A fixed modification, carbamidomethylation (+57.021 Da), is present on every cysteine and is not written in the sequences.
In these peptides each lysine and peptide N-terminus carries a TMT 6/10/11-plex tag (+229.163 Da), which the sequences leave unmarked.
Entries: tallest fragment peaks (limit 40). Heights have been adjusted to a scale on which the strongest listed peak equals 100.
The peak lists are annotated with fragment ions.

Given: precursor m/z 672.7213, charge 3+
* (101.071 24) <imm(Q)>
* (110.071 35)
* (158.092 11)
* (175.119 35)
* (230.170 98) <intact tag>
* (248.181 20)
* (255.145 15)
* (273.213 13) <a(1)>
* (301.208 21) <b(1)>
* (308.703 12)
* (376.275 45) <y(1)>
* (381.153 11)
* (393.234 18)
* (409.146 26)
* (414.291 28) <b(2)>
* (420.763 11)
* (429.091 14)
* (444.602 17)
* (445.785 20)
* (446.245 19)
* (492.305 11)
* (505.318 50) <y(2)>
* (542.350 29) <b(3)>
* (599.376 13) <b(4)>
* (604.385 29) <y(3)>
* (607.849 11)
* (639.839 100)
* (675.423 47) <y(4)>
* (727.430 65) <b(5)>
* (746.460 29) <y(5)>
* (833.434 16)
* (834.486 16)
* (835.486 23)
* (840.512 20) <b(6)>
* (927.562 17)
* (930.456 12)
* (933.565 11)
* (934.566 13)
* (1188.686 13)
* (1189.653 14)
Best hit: ALQGQISSQQAAVEK [very high, 99%]
Molecular formula: C81[13C]8H152N22[15N]2O28 | Calculated monoisotopic mass: 2015.1417 Da | Intensity explained: 50% | Cleavages seen: 11 of 14 | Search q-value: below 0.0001

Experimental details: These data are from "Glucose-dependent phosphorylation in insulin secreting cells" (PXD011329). The biological source of the sample is Rattus norvegicus. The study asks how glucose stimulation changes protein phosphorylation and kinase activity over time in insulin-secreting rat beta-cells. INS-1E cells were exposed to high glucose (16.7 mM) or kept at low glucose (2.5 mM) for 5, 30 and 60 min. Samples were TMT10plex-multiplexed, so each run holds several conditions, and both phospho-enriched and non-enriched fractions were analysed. Conditions of this sample: strain: INS-1E; material: cell lysate; medium: Krebs-Ringer bicarbonate HEPES buffer; multiplexed conditions: high glucose 16.7 mM and low glucose 2.5 mM at 5, 30 and 60 min. The proteins underwent trypsin digestion. The instrument used was LTQ Orbitrap Elite.